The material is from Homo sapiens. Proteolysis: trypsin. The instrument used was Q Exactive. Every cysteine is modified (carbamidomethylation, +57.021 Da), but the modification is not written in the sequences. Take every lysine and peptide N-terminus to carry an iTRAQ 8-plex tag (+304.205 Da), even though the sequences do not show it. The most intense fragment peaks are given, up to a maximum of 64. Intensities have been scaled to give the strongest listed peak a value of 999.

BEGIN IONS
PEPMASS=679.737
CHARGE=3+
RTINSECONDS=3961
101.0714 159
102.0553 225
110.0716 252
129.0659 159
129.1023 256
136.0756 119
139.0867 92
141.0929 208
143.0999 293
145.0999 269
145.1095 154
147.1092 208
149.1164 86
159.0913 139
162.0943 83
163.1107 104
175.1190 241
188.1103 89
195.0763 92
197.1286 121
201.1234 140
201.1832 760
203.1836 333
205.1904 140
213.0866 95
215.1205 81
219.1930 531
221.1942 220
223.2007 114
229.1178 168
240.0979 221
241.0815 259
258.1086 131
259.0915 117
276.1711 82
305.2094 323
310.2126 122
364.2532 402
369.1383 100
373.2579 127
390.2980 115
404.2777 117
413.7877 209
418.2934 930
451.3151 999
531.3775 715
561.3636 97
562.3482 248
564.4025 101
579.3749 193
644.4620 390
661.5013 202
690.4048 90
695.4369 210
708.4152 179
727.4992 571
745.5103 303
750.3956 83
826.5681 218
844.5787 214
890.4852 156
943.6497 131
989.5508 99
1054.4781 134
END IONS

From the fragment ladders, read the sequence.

The neutral mass is 2036.189 Da for the 3+ precursor at m/z 679.737.

y series | from C-terminus | start H2O + H+ (19.018):
y1 451.3151: +432.2973 = K(+304.21)
y2 579.3749: +128.0598 = Q
y3 708.4152: +129.0403 = E
Difference between MH+ and the last y ion: 1328.78 = an unresolved gap

b series, N-terminal end first, starting from the mass of a proton (1.007):
b1 418.2934: +417.2861 = L/I with the terminal +304.21
b2 531.3775: +113.0841 = L/I
b3 644.4620: +113.0845 = L/I
b4 745.5103: +101.0483 = T
b5 844.5787: +99.0684 = V
b6 943.6497: +99.0710 = V

The complement of y 708.4152 lies 386.14 from b 943.6497: an unresolved gap

These steps get as far as LLLTVV(386.14 Da)EQK, leaving the gaps open. Read L as L or I.

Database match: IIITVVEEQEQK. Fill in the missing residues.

EEQ weighs 386.144, for the gap of 386.14.
The whole peptide comes to 2036.198 Da, against 2036.189 measured.

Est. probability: 99%
Identified fragments: imm Q = 101.0714, imm E = 102.0553, cleaved tag = 305.2094, a1 = 390.2980, b1 = 418.2934, y1 = 451.3151, b2 = 531.3775, y2-H2O = 561.3636, y2-NH3 = 562.3482, y2 = 579.3749, b3 = 644.4620, y3-H2O = 690.4048, y3 = 708.4152, b4-H2O = 727.4992, b4 = 745.5103, b5-H2O = 826.5681, b5 = 844.5787, b6 = 943.6497